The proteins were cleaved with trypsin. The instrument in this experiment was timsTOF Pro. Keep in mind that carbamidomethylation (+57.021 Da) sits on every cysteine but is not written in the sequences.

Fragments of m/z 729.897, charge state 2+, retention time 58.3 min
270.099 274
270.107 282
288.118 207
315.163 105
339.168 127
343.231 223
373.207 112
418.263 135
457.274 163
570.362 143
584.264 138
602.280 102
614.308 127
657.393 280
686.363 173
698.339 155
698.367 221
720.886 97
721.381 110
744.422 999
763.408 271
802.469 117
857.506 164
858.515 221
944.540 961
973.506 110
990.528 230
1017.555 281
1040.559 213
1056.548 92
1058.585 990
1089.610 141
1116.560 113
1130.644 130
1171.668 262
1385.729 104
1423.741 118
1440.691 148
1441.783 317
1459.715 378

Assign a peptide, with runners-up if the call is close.
ASEINSLSSLNPVK
Posterior probability: 99%

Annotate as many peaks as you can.
270.107 b3-H2O; 288.118 b3; 343.231 y3; 457.274 y4; 570.362 y5; 584.264 b6-H2O; 602.280 b6; 657.393 y6; 698.339 b7-NH3; 720.886 p-H2O++; 721.381 p-NH3++; 744.422 y7; 857.506 y8; 944.540 y9; 1040.559 y10-H2O; 1058.585 y10; 1116.560 b11; 1171.668 y11

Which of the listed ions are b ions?
b3, b6 and b11.

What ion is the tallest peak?
mz=744.422; ion=y7; description=the last 7 residues (SSLNPVK), charge 1+